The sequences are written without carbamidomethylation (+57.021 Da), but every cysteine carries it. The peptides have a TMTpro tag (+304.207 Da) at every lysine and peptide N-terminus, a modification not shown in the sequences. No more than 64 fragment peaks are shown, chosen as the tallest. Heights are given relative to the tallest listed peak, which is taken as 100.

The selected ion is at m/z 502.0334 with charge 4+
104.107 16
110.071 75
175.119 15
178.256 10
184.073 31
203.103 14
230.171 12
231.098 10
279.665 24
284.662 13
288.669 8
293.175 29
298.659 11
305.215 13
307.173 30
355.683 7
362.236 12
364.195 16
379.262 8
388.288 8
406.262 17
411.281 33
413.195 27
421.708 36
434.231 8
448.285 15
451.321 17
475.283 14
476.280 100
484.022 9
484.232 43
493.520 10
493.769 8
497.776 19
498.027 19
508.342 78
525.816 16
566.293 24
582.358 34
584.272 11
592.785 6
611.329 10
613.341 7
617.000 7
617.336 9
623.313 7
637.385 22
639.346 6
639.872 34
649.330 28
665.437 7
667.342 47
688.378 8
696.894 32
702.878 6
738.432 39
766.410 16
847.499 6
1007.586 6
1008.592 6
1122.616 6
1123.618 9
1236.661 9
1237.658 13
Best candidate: GNHNDLNDLKTR
Probability correct: 99%
PTMs: only the fixed ones | Calculated mass: 2004.0998 Da | Mass error: +2.3 ppm | Cleavages seen: 9 of 11 | Neutral mass: 2004.104 Da | Stretches of unproven order: N7-D8, K10-T11
Peak annotations:
  476.280 b2
  110.071 imm(H)
  421.708 b5(2+)
  582.358 y7(2+)
  639.872 y8(2+)
  411.281 y4(2+)
  696.894 y9(2+)
  307.173 b3(2+)
  649.330 b9(2+)
  413.195 b5-NH3(2+)
  497.776 prec-NH3(4+)
  498.027 prec-NH3(4+)+i
  364.195 b4(2+)
  525.816 y6(2+)
  175.119 y1
  448.285 a2
  305.215 cleaved tag
  362.236 b1
  584.272 b8-NH3(2+)
  298.659 b3-NH3(2+)
  688.378 y9-NH3(2+)
  613.341 b3
  355.683 b4-NH3(2+)
  592.785 b8(2+)

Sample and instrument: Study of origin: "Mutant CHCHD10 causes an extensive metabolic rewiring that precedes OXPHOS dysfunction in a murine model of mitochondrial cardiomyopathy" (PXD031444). Sample from Mus musculus. The sample: material: heart. The digest was prepared with trypsin. Run on Orbitrap Fusion Lumos, fragmented with HCD.